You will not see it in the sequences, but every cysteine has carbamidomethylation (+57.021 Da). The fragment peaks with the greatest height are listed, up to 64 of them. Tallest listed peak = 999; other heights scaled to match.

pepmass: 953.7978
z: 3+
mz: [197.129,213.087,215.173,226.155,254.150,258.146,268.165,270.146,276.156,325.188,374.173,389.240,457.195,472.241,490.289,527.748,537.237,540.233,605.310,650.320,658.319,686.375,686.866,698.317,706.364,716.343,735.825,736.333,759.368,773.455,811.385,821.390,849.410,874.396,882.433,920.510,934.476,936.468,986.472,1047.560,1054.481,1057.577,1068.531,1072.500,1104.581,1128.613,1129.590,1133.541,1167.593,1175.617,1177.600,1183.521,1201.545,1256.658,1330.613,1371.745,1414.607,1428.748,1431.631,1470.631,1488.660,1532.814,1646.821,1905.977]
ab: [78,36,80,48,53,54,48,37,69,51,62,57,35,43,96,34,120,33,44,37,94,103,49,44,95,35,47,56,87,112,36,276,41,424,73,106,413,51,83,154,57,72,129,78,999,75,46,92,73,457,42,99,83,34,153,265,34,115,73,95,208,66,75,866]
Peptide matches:
  TPATTWTDPTEETGPVAGILDTDTLEK (high, 99%)
Calculated monoisotopic mass: 2858.3709 Da; Error: +0.2 ppm; Intensity explained: 62%; Cleavages seen: 19 of 26; Protein match: Plectin (pleca, A0A8M9P1W1); Neutral mass: 2858.372 Da
Peaks accounted for: 197.129: int. PV, 213.087: int. DP, 254.150: int. GPV, 258.146: y2-H2O, 268.165: int. PVA, 270.146: b3, 276.156: y2, 325.188: int. GPVA, 389.240: y3, 457.195: int. PTEE, 472.241: b5, 490.289: y4, 605.310: y5, 658.319: b6, 686.375: y13^2, 706.364: y6, 759.368: b7, 821.390: y7, 874.396: b8, 934.476: y8, 936.468: y18-NH3^2, 1047.560: y9, 1054.481: b10-H2O, 1072.500: b10, 1104.581: y10, 1175.617: y11, 1183.521: b11-H2O, 1201.545: b11, 1371.745: y13, 1431.631: b13, 1470.631: b14-H2O, 1488.660: b14

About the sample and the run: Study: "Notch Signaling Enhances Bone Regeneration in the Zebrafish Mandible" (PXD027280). Organism of origin: Danio rerio. Recorded for this sample: material: regenerating mandible tissue. Proteolysis: trypsin. The experiment used Q Exactive HF as its mass spectrometer. Note that fragments of known charge are reported as if singly charged.